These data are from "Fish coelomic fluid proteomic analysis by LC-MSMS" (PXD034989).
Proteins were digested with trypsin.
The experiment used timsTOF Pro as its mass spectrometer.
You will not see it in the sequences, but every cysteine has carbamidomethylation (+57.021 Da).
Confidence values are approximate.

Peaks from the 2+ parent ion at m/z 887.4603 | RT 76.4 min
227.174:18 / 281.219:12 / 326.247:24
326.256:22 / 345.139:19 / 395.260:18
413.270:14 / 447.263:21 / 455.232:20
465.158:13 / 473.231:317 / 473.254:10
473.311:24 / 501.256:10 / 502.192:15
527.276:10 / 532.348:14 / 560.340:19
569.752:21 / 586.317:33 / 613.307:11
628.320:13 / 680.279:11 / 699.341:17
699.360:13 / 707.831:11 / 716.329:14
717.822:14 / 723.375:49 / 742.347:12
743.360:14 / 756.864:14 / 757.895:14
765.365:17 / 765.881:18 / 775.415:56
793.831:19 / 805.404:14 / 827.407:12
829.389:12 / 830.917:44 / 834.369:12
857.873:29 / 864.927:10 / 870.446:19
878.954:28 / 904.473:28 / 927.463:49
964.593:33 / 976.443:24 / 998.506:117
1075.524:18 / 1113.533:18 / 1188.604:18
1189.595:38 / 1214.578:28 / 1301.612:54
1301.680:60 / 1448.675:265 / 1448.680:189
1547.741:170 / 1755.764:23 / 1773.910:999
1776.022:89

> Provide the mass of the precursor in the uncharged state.
A neutral mass of 1772.906 Da follows from (m/z − 1.00728) × 2.

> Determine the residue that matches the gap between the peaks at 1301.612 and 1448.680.
With a residue mass of 147.068, phenylalanine (F) matches the gap of 147.068.

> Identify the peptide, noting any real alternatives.
LLVFSTDAGFHLPGDGK
Match confidence: confident, 99%

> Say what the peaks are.
b2 227.174, b3 326.247, int. TDAG 345.139, y5 473.231, b4 473.311, a5 532.348, b5 560.340, y6 586.317, y14-NH3^2+ 716.329, y7 723.375, y15-H2O^2+ 765.365, b16-H2O^2+ 805.404, y16^2+ 830.917, y8 870.446, parent-NH3^2+ 878.954, b9 904.473, y9 927.463, y10 998.506, y11 1113.533, b11 1188.604, y12 1214.578, y13 1301.612, b12 1301.680, y14 1448.680, y15 1547.741, parent 1773.910

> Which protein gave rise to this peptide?
Integrin beta-1-like isoform X2 (LOC109075518, A0A9Q9W0U8, Cyprinus carpio), residues 259 to 275; it is shared, with other genes numbering 1.

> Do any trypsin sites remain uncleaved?
No missed cleavages.